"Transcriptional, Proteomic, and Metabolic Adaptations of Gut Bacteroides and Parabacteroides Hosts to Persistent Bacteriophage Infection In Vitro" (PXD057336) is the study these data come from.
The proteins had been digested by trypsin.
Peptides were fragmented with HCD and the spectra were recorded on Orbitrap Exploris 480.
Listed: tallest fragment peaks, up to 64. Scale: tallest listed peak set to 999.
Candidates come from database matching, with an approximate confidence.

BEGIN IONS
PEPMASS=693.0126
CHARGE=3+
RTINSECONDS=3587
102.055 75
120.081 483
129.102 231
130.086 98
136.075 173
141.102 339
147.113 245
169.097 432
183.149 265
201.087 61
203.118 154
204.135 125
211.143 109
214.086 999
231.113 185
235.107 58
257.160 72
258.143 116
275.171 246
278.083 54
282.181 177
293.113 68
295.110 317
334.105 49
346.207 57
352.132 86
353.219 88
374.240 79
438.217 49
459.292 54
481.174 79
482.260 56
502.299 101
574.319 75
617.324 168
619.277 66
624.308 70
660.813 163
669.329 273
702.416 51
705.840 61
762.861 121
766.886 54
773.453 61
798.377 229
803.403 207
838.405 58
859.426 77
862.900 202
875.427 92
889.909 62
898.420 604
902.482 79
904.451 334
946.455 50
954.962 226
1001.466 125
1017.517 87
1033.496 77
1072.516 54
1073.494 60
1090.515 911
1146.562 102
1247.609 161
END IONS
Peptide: APIAEANYTEDEAKDLAAGK (90%)
Modifications: none; Chemical formula: C89H141N23O34; Error: +7.1 ppm; Share of listed intensity explained: 51%; Order not fixed by the main ion series: D11-E12
Matched peaks: y1 = 147.113, y2 = 204.135, y3 = 275.171, y4 = 346.207, y5 = 459.292, y6 = 574.319, y7 = 702.416, y8 = 773.453, y10 = 1017.517, y11 = 1146.562, y12 = 1247.609, y12 2+ = 624.308, y13 2+ = 705.840, y14 2+ = 762.861, y15 2+ = 798.377, y16 2+ = 862.900, y17 2+ = 898.420, y18 2+ = 954.962, y19 3+ = 669.329, b2 = 169.097, b3 = 282.181, b4 = 353.219, b5 = 482.260, y1-H2O = 129.102, y1-NH3 = 130.086, y3-H2O = 257.160, y3-NH3 = 258.143, y17-NH3 2+ = 889.909, y18-NH3 2+ = 946.455, a2 = 141.102, PI-CO internal = 183.149, AE internal = 201.087, PI internal = 211.143, imm E = 102.055, imm Y = 136.075
Another precursor seems to contribute: FM[Oxidation]GETWDQVQK, charge 2, m/z 692.81; its peaks: b2 = 295.110, b3 = 352.132, y3 = 374.240, b4 = 481.174, y4 = 502.299, y5 = 617.324, y6 = 803.403, y7 = 904.451, y8 = 1033.496, y9 = 1090.515